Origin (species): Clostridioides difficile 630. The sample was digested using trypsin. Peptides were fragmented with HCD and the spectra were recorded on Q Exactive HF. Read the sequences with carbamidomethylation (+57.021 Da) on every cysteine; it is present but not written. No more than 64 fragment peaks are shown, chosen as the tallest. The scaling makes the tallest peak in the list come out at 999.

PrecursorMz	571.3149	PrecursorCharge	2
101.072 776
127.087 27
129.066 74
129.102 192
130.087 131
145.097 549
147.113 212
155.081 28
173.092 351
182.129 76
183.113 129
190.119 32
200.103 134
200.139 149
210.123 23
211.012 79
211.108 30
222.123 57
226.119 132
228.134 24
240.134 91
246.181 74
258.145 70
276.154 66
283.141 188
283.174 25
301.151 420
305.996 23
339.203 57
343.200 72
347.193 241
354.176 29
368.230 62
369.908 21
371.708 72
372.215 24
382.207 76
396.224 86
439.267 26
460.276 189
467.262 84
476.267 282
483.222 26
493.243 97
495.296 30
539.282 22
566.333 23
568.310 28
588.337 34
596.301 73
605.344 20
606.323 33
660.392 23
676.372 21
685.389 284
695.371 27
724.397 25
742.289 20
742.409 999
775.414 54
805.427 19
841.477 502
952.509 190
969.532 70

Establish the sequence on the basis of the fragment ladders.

Precursor record: m/z 571.3149 | charge 2+ | neutral mass 1140.615 Da.

The y ions, taken from the C-terminus, build up from water plus a proton (19.018):
y1 147.113: +128.095 = K
y2 276.154: +129.041 = E
y3 347.193: +71.039 = A
y4 460.276: +113.083 = L/I
y5 588.337: +128.061 = Q
y6 685.389: +97.052 = P
y7 742.409: +57.020 = G
y8 841.477: +99.068 = V
y9 969.532: +128.055 = Q
What is left from the last y ion to MH+: 172.09 = a gap that may be A + T (this step gives no order)

Starting from a proton (1.007), the b series reads from the N-terminus:
b2 173.092: +172.085 = a gap that may be A + T (this step gives no order)
b3 301.151: +128.059 = Q

From these steps alone: <gap 172.085>QVGPQLAEK. L = Leu or Ile.

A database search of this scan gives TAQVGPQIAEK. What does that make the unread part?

- TA: calculated 172.085, observed 172.085
Its calculated mass is 1140.614 Da, and the precursor gives 1140.615.

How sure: confident
Fragment assignments: 101.07 [immonium Q] | 129.10 [y1-H2O+] | 130.09 [y1-NH3+] | 145.10 [a2+] | 147.11 [y1+] | 155.08 [b2-H2O+] | 173.09 [b2+] | 200.10 [AQ internal] | 200.14 [QV-CO internal] | 226.12 [PQ internal] | 228.13 [QV internal] | 258.15 [y2-H2O+] | 276.15 [y2+] | 283.14 [b3-H2O+] | 301.15 [b3+] | 339.20 [PQI internal] | 343.20 [y6++] | 347.19 [y3+] | 371.71 [y7++] | 382.21 [b4-H2O+] | 396.22 [GPQI internal] | 460.28 [y4+] | 476.27 [y9-H2O++] | 539.28 [PQIAE internal] | 588.34 [y5+] | 685.39 [y6+] | 724.40 [y7-H2O+] | 742.41 [y7+] | 841.48 [y8+] | 952.51 [y9-NH3+] | 969.53 [y9+]